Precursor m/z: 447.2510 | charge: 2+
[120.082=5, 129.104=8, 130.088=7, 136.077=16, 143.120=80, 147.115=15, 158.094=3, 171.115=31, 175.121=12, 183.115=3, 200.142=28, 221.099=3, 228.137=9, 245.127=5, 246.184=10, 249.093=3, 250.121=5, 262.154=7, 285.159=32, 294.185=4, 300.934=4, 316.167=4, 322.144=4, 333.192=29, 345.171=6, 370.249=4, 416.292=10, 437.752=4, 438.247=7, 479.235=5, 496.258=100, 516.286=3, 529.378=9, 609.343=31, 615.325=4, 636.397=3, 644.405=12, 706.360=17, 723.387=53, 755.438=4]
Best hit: GLNIYASR
Assignment confidence: 0.99
PTMs: none
Monoisotopic mass: 892.4767 Da
Share of listed intensity explained: 79%
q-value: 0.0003
Neutral mass: 892.487 Da
Order not fixed by the main ion series: G1-L2
Fragment assignments: 175.121 y1, 262.154 y2, 333.192 y3, 496.258 y4, 609.343 y5, 723.387 y6, 171.115 b2, 285.159 b3, 158.094 y1-NH3, 245.127 y2-NH3, 316.167 y3-NH3, 479.235 y4-NH3, 706.360 y6-NH3, 615.325 b6-NH3, 143.120 a2, 438.247 prec-H2O 2+, 200.142 internal LN-CO, 228.137 internal LN, 322.144 internal YAS, 136.077 Imm-Y

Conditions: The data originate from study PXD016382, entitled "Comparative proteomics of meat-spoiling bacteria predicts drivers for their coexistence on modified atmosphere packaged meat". Recorded for this sample: material: bacterial cells; medium: meat simulation medium; time: exponential growth phase. For digestion, trypsin was used. Instrument = Q Exactive HF-X; fragmentation = HCD.